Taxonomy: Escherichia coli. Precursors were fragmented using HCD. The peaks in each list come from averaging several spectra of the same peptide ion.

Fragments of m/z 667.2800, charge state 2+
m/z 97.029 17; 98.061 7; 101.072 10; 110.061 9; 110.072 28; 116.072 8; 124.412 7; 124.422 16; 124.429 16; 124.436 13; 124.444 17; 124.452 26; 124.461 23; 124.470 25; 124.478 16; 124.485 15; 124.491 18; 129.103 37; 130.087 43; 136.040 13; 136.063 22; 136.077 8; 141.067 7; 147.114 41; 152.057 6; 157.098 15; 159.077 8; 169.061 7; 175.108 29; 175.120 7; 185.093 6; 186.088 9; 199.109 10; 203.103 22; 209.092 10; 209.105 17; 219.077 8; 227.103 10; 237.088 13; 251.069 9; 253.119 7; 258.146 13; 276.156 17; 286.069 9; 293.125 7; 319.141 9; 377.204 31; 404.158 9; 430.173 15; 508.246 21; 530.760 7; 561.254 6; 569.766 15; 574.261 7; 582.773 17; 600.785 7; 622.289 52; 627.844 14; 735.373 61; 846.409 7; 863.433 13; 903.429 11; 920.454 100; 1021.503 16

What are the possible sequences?
MT[+79.9663]TGQLNMTEK
Match confidence: 98%

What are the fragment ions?
mz,ion
147.114,y1
276.156,y2
377.204,y3
508.246,y4
622.289,y5
735.373,y6
863.433,y7
920.454,y8
1021.503,y9
129.103,y1-H2O
130.087,y1-NH3
258.146,y2-H2O
846.409,y7-NH3
903.429,y8-NH3
101.072,immonium Q

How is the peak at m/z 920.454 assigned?
Peak m/z 920.454 -> y8: the last 8 residues (GQLNMTEK), charge 1+.

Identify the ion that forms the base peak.
Peak at m/z 920.454, assigned y8: the last 8 residues (GQLNMTEK), charge 1+.